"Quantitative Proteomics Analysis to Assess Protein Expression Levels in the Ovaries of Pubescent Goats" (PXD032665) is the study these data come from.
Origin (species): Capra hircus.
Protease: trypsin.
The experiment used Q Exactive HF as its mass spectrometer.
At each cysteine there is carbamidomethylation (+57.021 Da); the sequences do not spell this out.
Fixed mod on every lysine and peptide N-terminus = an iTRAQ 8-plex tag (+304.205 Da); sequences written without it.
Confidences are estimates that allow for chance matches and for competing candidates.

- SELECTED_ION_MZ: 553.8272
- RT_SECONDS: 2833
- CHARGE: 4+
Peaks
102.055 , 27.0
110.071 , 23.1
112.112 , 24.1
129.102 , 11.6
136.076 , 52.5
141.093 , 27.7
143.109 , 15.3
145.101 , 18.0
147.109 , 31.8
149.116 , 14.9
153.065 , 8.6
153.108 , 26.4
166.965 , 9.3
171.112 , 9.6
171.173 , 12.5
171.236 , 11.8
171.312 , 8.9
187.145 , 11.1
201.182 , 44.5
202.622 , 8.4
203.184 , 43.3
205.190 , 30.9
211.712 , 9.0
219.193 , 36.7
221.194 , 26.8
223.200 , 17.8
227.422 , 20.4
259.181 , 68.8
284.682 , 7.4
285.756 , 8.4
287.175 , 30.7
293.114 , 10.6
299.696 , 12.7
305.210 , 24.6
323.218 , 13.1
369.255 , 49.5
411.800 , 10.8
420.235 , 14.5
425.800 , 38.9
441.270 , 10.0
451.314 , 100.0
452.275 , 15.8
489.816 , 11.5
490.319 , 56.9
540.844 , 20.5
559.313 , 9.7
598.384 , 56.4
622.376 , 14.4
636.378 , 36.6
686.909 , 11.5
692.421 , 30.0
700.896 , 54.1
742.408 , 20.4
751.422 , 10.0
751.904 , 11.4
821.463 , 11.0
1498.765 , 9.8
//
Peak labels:
451.314 → y1 +K
598.384 → y2 +F
299.696 → y2 2+
369.255 → b1 2+ +K
425.800 → b2 2+ +L
490.319 → b3 2+ +E
636.378 → b5 2+ +EY
700.896 → b6 2+ +E
751.422 → b7 2+ +T
742.408 → b7-H2O 2+
102.055 → imm(E)
136.076 → imm(Y)
305.210 → whole tag
Candidate: KLEEYETLFK (confident)
Modified residues: only the fixed ones; Formula: C82[13C]21H166N21[15N]3O28; Intensity explained: 40%; Cleavages seen: 8 of 9; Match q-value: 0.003; Observed mass: 2211.280 Da; Order not shown by the fragments: E4-Y5